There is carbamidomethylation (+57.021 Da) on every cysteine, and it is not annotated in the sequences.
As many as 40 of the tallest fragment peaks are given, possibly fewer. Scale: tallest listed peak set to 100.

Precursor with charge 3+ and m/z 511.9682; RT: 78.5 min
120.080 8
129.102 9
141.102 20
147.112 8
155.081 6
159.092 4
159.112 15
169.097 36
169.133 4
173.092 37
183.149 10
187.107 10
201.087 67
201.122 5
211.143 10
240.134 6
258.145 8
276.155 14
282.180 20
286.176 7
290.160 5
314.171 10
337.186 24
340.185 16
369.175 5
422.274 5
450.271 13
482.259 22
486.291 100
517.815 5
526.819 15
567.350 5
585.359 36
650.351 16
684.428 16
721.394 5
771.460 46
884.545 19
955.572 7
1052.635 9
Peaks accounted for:
486.291  y4
201.087  b2
771.460  y7
173.092  a2
585.359  y5
169.097  int PA
337.186  int PAPA
482.259  b5
282.180  int LPA
141.102  int PA-CO
884.545  y8
650.351  b7
684.428  y6
340.185  int ELP
159.112  int SV-CO
526.819  y10²⁺
276.155  y2
450.271  int PAPAL
314.171  b3
211.143  int LP
187.107  int SV
183.149  int LP-CO
1052.635  y10
129.102  y1-H2O
147.112  y1
258.145  y2-H2O
955.572  y9
286.176  a3
240.134  int APA
517.815  y10-H2O²⁺
567.350  y5-H2O
201.122  int LS
Possible sequences: {"AELPAPALSVVPLEK": 0.99}
Modified residues: none; Explained intensity: 94%; Taxon: Nasonia vitripennis; Measured neutral mass: 1532.883 Da; Residues whose order the peaks leave open: A1-E2, P4-A5, P12-L13

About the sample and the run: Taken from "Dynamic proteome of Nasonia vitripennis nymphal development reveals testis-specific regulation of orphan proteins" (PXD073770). The sample was sourced from Nasonia vitripennis. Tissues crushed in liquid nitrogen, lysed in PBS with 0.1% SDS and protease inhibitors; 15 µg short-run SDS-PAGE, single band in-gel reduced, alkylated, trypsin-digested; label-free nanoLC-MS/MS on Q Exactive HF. Digestion enzyme: trypsin. MS/MS acquired on Q Exactive HF.